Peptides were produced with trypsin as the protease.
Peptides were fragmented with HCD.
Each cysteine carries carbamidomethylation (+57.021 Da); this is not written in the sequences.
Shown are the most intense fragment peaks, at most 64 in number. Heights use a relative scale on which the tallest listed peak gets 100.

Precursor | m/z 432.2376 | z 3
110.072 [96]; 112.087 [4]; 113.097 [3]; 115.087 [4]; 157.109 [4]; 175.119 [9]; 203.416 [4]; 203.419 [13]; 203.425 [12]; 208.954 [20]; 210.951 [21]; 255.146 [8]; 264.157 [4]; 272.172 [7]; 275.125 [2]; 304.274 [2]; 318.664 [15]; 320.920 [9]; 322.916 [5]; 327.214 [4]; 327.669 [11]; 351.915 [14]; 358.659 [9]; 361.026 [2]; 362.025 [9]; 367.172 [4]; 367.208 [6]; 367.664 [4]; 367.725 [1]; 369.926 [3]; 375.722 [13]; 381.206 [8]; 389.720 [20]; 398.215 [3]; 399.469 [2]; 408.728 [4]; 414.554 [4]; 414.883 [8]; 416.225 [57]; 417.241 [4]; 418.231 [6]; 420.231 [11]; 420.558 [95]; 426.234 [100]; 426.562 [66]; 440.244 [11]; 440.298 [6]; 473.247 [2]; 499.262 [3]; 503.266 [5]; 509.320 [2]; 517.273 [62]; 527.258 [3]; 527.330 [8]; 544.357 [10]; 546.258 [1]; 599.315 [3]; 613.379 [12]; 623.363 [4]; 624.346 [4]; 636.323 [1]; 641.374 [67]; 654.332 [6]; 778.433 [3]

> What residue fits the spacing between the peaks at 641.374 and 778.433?
The residue matching the gap of 137.059 is histidine (H), residue mass 137.059.

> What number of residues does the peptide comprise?
12 residues.

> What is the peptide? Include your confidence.
- RGLLSNHTGSPR | firm, 99%

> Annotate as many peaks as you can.
175.12 y(1), 272.17 y(2), 416.23 y(4), 517.27 y(5), 654.33 y(6), 327.67 y(6)++, 327.21 b(3), 440.30 b(4), 527.33 b(5), 641.37 b(6), 778.43 b(7), 389.72 b(7)++, 440.24 b(8)++, 157.11 y(1)-H2O, 255.15 y(2)-NH3, 398.22 y(4)-H2O, 499.26 y(5)-H2O, 636.32 y(6)-H2O, 318.66 y(6)-H2O++, 509.32 b(5)-H2O, 623.36 b(6)-H2O, 624.35 b(6)-NH3, 381.21 b(7)-NH3++, 503.27 b(10)-H2O++, 613.38 a(6), 426.23 precursor-H2O+++, 426.56 precursor-NH3+++, 110.07 imm(H), 112.09 imm(R-NH3)